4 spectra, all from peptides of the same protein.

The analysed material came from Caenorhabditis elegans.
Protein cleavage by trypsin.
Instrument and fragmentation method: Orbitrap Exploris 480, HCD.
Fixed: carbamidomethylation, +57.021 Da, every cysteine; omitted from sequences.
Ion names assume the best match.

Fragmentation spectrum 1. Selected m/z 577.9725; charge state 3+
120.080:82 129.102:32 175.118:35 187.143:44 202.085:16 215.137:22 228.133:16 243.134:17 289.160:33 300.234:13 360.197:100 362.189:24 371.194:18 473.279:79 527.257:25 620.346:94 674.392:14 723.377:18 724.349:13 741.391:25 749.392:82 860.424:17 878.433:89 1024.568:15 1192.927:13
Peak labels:
175.118	y1
289.160	y2
360.197	y3
473.279	y4
620.346	y5
749.392	y6
878.433	y7
228.133	b2
527.257	b5
741.391	b7
860.424	y7-H2O
723.377	b7-H2O
724.349	b7-NH3
187.143	internal IT-CO
215.137	internal IT
243.134	internal LE
120.080	imm. F
Peptide call: LNQNGITLEEFLANR
Posterior probability: 99%

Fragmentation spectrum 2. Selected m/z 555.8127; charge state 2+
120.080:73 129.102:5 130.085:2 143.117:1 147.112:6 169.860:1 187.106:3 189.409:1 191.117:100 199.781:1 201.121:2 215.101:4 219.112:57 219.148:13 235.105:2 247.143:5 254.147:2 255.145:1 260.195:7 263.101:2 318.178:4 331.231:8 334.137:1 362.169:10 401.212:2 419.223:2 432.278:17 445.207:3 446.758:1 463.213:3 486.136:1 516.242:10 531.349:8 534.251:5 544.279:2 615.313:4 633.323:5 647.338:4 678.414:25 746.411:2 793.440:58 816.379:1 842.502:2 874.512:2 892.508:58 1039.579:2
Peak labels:
147.112	y1
260.195	y2
331.231	y3
432.278	y4
531.349	y5
678.414	y6
793.440	y7
892.508	y8
446.758	y8++
1039.579	y9
219.112	b2
318.178	b3
129.102	y1-H2O
130.085	y1-NH3
191.117	a2
187.106	internal VD-CO
201.121	internal VT
215.101	internal VD
219.148	internal FV-CO
235.105	internal DF-CO
247.143	internal FV
263.101	internal DF
362.169	internal FVD
419.223	internal FVTA
463.213	internal DFVT
120.080	imm. F
Peptide call: AFVDFVTALK
Posterior probability: 99%

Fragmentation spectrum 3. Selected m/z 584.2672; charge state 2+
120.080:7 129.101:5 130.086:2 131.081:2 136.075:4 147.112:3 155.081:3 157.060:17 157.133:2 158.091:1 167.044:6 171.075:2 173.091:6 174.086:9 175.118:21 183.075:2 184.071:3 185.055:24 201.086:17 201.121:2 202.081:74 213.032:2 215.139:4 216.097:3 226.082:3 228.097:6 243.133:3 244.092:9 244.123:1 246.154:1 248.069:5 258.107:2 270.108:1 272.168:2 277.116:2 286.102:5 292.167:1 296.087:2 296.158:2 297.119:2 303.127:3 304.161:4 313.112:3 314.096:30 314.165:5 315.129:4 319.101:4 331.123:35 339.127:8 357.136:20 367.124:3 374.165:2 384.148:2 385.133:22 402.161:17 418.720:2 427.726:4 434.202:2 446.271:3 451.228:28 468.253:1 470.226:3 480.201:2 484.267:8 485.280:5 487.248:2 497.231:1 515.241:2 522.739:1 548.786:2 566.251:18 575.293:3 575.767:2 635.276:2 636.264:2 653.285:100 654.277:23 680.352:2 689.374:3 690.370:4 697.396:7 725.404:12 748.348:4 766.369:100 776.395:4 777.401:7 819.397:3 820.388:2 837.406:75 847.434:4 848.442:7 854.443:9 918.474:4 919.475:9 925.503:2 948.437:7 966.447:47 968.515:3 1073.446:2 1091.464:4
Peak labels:
175.118	y1
304.161	y2
451.228	y3
566.251	y4
653.285	y5
766.369	y6
837.406	y7
966.447	y8
202.081	b2
331.123	b3
402.161	b4
515.241	b5
158.091	y1-NH3
434.202	y3-NH3
635.276	y5-H2O
636.264	y5-NH3
819.397	y7-H2O
948.437	y8-H2O
184.071	b2-H2O
185.055	b2-NH3
313.112	b3-H2O
314.096	b3-NH3
384.148	b4-H2O
385.133	b4-NH3
497.231	b5-H2O
174.086	a2
303.127	a3
374.165	a4
487.248	a5
173.091	internal EA-CO
183.075	internal EA-H2O
201.086	internal EA
201.121	internal LS
216.097	internal NE-CO
226.082	internal NE-H2O
244.092	internal NE
277.116	internal FE
297.119	internal NEA-H2O
315.129	internal NEA
120.080	imm. F
Peptide call: SNEALSDFER
Posterior probability: 99%

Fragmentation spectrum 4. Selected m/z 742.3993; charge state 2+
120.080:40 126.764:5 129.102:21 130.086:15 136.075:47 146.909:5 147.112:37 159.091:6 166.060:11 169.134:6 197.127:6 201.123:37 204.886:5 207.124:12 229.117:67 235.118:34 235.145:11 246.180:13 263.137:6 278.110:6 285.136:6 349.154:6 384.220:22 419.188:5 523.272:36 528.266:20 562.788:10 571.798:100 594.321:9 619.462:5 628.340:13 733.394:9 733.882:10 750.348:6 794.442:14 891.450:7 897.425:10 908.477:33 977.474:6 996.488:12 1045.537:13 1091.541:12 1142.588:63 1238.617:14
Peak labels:
147.112	y1
246.180	y2
594.321	y5
794.442	y7
908.477	y8
1045.537	y9
523.272	y9++
1142.588	y10
571.798	y10++
628.340	y11++
229.117	b2
1091.541	b10
1238.617	b11
129.102	y1-H2O
130.086	y1-NH3
891.450	y8-NH3
562.788	y10-H2O++
201.123	a2
733.394	precursor-H2O++
733.882	precursor-NH3++
207.124	internal PH-CO
235.118	internal PH
120.080	imm. F
Peptide call: DLLPHNTVSNFVK
Posterior probability: 99%

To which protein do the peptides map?
Serine/threonine-protein phosphatase 2A regulatory subunit rsa-1 (rsa-1, O02217).

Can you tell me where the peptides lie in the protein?
SNEALSDFER (25-34), DLLPHNTVSNFVK (102-114), AFVDFVTALK (294-303), LNQNGITLEEFLANR (367-381).

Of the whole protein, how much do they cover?
48 out of 404 residues (12%).